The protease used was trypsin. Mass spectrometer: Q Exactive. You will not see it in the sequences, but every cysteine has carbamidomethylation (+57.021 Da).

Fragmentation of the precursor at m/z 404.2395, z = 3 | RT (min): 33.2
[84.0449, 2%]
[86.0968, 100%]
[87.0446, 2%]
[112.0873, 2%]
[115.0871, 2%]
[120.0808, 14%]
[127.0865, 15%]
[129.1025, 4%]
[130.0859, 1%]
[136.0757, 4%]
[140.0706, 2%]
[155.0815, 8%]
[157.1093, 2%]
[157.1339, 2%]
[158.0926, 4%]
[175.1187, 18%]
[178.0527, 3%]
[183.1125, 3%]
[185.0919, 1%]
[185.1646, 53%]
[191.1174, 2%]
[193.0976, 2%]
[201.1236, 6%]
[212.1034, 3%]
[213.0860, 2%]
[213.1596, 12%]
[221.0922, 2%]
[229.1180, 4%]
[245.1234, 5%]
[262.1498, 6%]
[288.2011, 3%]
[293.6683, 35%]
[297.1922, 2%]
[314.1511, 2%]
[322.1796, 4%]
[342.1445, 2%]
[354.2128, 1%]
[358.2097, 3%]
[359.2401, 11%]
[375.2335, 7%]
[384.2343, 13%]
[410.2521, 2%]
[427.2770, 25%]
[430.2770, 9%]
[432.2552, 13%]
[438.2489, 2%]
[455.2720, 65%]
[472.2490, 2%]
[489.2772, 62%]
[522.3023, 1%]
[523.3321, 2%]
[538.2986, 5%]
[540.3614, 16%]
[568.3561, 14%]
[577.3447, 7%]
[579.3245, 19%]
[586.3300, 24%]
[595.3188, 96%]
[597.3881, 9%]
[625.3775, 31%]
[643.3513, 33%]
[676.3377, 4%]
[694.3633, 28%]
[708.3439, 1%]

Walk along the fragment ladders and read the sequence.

The 3+ precursor at m/z 404.2395 corresponds to a neutral mass of 1209.697 Da.

The y series is read from the C-terminus and starts from water plus a proton (19.018):
y1 175.1187: +156.1009 = R
y2 262.1498: +87.0311 = S
y3 375.2335: +113.0837 = L/I
y4 432.2552: +57.0217 = G
y5 489.2772: +57.0220 = G
y6 586.3300: +97.0528 = P
y7 643.3513: +57.0213 = G
Interval from the last y ion to the full peptide (MH+): 567.35 = an unresolved gap

b-ion ladder, read starting at the N-terminus, from a single proton (1.007):
b? 384.2343: +383.2270 = an unresolved gap
b? 455.2720: +71.0377 = A
b? 568.3561: +113.0841 = L/I
b? 625.3775: +57.0214 = G

That gives [383.2270]ALGPGGLSR; these steps do not settle the rest. Leu and Ile weigh the same, so both are written L.

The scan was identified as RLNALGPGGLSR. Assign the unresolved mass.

The gap of 383.2270 is RLN, calculated 383.228.
Whole peptide: calculated 1209.694 Da, measured 1209.697.

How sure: 99%
Fragment assignments:
86.10: immonium L/I
112.09: immonium R-17
127.09: b2-17^2
155.08: internal GP
157.11: y1-18
158.09: y1-17
175.12: y1
183.11: internal LS-18
201.12: internal LS
212.10: internal GPG
245.12: y2-17
262.15: y2
293.67: y6^2
322.18: y7^2
358.21: y3-17
375.23: y3
384.23: b3
427.28: a4
432.26: y4
438.25: b4-17
455.27: b4
472.25: y5-17
489.28: y5
540.36: a5
568.36: b5
586.33: y6
625.38: b6
643.35: y7